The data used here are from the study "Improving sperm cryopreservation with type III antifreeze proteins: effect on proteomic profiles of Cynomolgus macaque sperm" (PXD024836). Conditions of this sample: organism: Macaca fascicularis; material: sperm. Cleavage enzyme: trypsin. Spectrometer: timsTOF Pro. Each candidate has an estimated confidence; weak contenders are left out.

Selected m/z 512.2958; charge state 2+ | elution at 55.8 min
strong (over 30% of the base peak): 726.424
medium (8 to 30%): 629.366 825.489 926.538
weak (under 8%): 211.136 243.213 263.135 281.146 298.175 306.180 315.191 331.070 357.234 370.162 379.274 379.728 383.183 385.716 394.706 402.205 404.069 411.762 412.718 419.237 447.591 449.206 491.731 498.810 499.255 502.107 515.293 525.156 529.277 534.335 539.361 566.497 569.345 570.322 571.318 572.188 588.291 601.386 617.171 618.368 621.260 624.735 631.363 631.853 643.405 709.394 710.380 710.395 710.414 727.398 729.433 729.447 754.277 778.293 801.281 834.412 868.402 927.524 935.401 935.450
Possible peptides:
1) PTVPPLPFR: 0.99
Modifications: none; Elemental formula: C50H78N12O11; Monoisotopic mass: 1022.5913 Da; Error: -13.9 ppm; Intensity explained: 53%; Backbone bonds with an ion: 5 of 8; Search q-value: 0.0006; Residues the ladder does not order: P5-L6, P7-R9
Assignments: {"298.175": "b3", "315.191": "y5²⁺", "402.205": "y3-NH3", "419.237": "y3", "515.293": "y4-NH3", "629.366": "y5", "709.394": "y6-NH3", "726.424": "y6", "825.489": "y7", "926.538": "y8"}